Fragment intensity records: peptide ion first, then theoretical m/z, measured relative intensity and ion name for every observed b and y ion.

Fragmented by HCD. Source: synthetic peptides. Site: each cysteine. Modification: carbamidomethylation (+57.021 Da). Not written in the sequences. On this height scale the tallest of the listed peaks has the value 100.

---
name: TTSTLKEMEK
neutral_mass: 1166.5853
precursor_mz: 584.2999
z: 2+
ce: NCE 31
mz_values: [147.113, 203.103, 276.155, 407.196, 439.736, 483.252, 504.266, 533.776, 536.238, 664.333, 761.404, 777.417, 878.465, 892.444, 965.497, 1021.487, 1066.545]
intensity_values: [27, 39, 7, 10, 4, 55, 2, 38, 17, 29, 10, 24, 32, 3, 100, 11, 7]
assignment: ["y1", "b2", "y2", "y3", "y7++", "y8++", "b5", "y9++", "y4", "y5", "b7", "y6", "y7", "b8", "y8", "b9", "y9"]

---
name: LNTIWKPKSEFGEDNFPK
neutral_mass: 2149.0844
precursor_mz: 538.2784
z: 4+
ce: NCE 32
mz_values: [147.113, 228.134, 244.166, 310.656, 329.182, 391.234, 442.266, 477.222, 505.277, 549.279, 570.282, 599.335, 607.977, 620.304, 628.345, 636.316, 641.660, 649.307, 668.667, 672.869, 679.674, 697.833, 701.380, 749.346, 761.880, 806.368, 823.415, 854.920, 880.436, 911.462, 953.436, 961.986, 1082.479, 1169.511, 1394.659]
intensity_values: [18, 38, 100, 2, 37, 20, 3, 3, 36, 1, 5, 4, 7, 65, 6, 8, 17, 3, 5, 2, 24, 39, 4, 22, 14, 34, 5, 27, 4, 11, 8, 1, 1, 7, 11]
assignment: ["y1", "b2", "y2", "y5++", "b3", "y3", "b4", "y8++", "y4", "b14+++", "y14+++", "b10++", "y15+++", "y5", "b5", "b16+++", "y16+++", "y11++", "b17+++", "b11++", "y17+++", "y12++", "b12++", "y6", "y13++", "y7", "b14++", "y14++", "b15++", "y15++", "y8", "y16++", "y9", "y10", "y12"]

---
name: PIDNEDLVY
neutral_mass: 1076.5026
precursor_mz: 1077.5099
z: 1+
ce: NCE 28
mz_values: [211.144, 326.171, 440.214, 569.257, 684.284, 752.346, 797.368, 896.436]
intensity_values: [7, 18, 21, 42, 100, 11, 51, 58]
assignment: ["b2", "b3", "b4", "b5", "b6", "y6", "b7", "b8"]

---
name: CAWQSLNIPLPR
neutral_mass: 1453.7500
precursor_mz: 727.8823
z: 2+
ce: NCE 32
mz_values: [175.119, 232.075, 272.172, 418.154, 482.309, 546.213, 595.393, 709.436, 822.520, 909.552, 973.456, 1037.610, 1223.690, 1294.727]
intensity_values: [14, 51, 26, 43, 97, 9, 12, 38, 32, 100, 4, 68, 33, 3]
assignment: ["y1", "b2", "y2", "b3", "y4", "b4", "y5", "y6", "y7", "y8", "b8", "y9", "y10", "y11"]

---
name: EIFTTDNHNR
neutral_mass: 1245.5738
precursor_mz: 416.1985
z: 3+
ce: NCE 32
mz_values: [175.119, 213.614, 243.134, 270.635, 289.162, 328.149, 378.673, 426.221, 429.197, 502.731, 540.264, 655.291, 756.338, 821.368, 857.386]
intensity_values: [25, 13, 9, 30, 44, 35, 100, 42, 91, 16, 79, 86, 88, 2, 30]
assignment: ["y1", "y3++", "b2", "y4++", "y2", "y5++", "y6++", "y3", "y7++", "y8++", "y4", "y5", "y6", "b7", "y7"]

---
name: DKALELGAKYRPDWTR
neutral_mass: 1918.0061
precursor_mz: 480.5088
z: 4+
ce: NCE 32
mz_values: [175.119, 244.129, 279.150, 315.166, 374.533, 398.212, 415.717, 417.219, 428.250, 448.254, 454.914, 462.246, 486.596, 497.249, 497.928, 535.623, 557.293, 559.302, 561.296, 596.815, 602.000, 625.325, 674.326, 681.867, 727.398, 746.389, 802.931]
intensity_values: [10, 8, 2, 6, 3, 3, 2, 15, 5, 2, 35, 18, 3, 23, 10, 24, 12, 53, 23, 18, 2, 100, 5, 52, 2, 58, 6]
assignment: ["y1", "b2", "b5++", "b3", "y8+++", "y9+++", "y6++", "y10+++", "b4", "b12+++", "y11+++", "y3", "b13+++", "y7++", "y12+++", "y13+++", "b5", "y14+++", "y8++", "y9++", "y15+++", "y10++", "y5", "y11++", "b7", "y12++", "y13++"]

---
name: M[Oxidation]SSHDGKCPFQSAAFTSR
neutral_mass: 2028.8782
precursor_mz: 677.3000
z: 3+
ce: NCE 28
mz_values: [175.119, 235.075, 460.173, 510.267, 556.280, 574.193, 581.304, 582.234, 636.296, 646.263, 652.341, 728.854, 739.373, 759.309, 786.367, 854.897, 867.432, 898.413, 1014.500, 1111.553]
intensity_values: [9, 18, 9, 18, 55, 9, 27, 27, 18, 18, 36, 18, 100, 9, 27, 27, 55, 9, 18, 27]
assignment: ["y1", "b2", "b8++", "y4", "y10++", "b5", "y5", "b10++", "y11++", "b11++", "y6", "y13++", "y7", "b7", "y14++", "y15++", "y8", "y16++", "y9", "y10"]

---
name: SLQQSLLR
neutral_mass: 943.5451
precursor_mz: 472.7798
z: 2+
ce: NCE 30
mz_values: [175.119, 201.123, 288.203, 329.182, 372.722, 401.287, 457.241, 488.319, 616.378, 744.436]
intensity_values: [27, 30, 23, 8, 4, 10, 2, 45, 72, 100]
assignment: ["y1", "b2", "y2", "b3", "y6++", "y3", "b4", "y4", "y5", "y6"]

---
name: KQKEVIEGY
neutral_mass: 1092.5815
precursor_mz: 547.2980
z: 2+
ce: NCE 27
mz_values: [182.081, 239.103, 257.161, 307.187, 363.729, 368.145, 385.256, 428.250, 456.761, 481.229, 514.298, 580.298, 613.367, 726.451, 837.435, 855.493, 912.515, 965.494]
intensity_values: [85, 96, 8, 3, 10, 33, 11, 47, 37, 13, 9, 3, 38, 100, 29, 81, 30, 39]
assignment: ["y1", "y2", "b2", "b5++", "b6++", "y3", "b3", "b7++", "b8++", "y4", "b4", "y5", "b5", "b6", "y7", "b7", "b8", "y8"]

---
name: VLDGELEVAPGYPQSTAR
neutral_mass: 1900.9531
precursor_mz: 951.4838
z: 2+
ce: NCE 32
mz_values: [175.119, 213.160, 246.156, 328.187, 347.204, 385.208, 434.236, 488.746, 514.251, 627.335, 659.347, 756.377, 822.410, 855.446, 879.432, 976.485, 1047.522, 1146.590, 1275.633, 1388.717, 1689.808]
intensity_values: [4, 6, 2, 5, 2, 2, 4, 2, 10, 5, 22, 8, 2, 2, 5, 100, 54, 24, 19, 10, 2]
assignment: ["y1", "b2", "y2", "b3", "y3", "b4", "y4", "y9++", "b5", "b6", "y6", "b7", "y7", "b8", "y8", "y9", "y10", "y11", "y12", "y13", "y16"]